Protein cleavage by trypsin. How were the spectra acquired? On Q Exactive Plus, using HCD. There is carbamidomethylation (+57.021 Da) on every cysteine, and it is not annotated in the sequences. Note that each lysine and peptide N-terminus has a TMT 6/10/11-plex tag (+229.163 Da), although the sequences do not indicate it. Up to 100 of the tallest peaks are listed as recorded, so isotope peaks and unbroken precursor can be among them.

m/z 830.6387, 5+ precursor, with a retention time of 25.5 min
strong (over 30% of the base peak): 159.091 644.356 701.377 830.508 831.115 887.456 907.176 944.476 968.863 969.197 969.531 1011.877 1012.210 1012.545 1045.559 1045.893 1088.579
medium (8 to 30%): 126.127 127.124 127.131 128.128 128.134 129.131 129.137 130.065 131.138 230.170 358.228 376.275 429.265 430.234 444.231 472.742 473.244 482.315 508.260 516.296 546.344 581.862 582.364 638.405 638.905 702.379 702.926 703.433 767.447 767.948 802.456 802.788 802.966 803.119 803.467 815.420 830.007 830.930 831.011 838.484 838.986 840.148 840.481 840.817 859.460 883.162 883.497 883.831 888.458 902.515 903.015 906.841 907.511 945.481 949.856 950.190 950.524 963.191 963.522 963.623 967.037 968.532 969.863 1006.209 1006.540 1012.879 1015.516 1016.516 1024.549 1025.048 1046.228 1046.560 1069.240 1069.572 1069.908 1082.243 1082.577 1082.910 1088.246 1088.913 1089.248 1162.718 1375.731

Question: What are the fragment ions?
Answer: reporter (126.127) | reporter (127.124) | reporter (127.131) | reporter (128.128) | reporter (128.134) | reporter (129.131) | reporter (129.137) | reporter (131.138) | imm. W (159.091) | cleaved tag (230.170) | b1+ (358.228) | y1+ (376.275) | b2+ (429.265) | y4++ (482.315) | b3+ (516.296) | y5++ (546.344) | y6++ (581.862) | y6++ isotope (582.364) | y7++ (638.405) | y7++ isotope (638.905) | b4+ (644.356) | b5+ (701.377) | b5+ isotope (702.379) | y8++ (702.926) | y8++ isotope (703.433) | y9++ (767.447) | y9++ isotope (767.948) | y15+++ (802.456) | y15+++ isotope (802.788) | y10++ (802.966) | y15+++ 2nd isotope (803.119) | y10++ isotope (803.467) | y11++ (838.484) | y11++ isotope (838.986) | y16+++ (840.148) | y16+++ isotope (840.481) | y16+++ 2nd isotope (840.817) | a6+ (859.460) | y17+++ (883.162) | y17+++ isotope (883.497) | y17+++ 2nd isotope (883.831) | b6+ (887.456) | b6+ isotope (888.458) | y12++ (902.515) | y12++ isotope (903.015) | y18+++ (906.841) | y18+++ isotope (907.176) | y18+++ 2nd isotope (907.511) | b7+ (944.476) | b7+ isotope (945.481) | y19+++ (949.856) | y19+++ isotope (950.190) | y19+++ 2nd isotope (950.524) | y4+ (963.623) | y13++ (967.037) | y20+++ (968.863) | y20+++ isotope (969.197) | y20+++ 2nd isotope (969.531) | y20+++ 3rd isotope (969.863) | y21+++ (1011.877) | y21+++ isotope (1012.210) | y21+++ 2nd isotope (1012.545) | y21+++ 3rd isotope (1012.879) | b8+ (1015.516) | b8+ isotope (1016.516) | y14++ (1024.549) | y14++ isotope (1025.048) | y22+++ (1045.559) | y22+++ isotope (1045.893) | y22+++ 2nd isotope (1046.228) | y22+++ 3rd isotope (1046.560) | y23+++ (1069.240) | y23+++ isotope (1069.572) | y23+++ 2nd isotope (1069.908) | y24+++ (1088.246) | y24+++ isotope (1088.579) | y24+++ 2nd isotope (1088.913) | y24+++ 3rd isotope (1089.248) | y6+ (1162.718)

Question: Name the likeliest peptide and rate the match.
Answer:
1. QASQGWGATEGEAELKDEQAAEEIAQTEKK [0.99]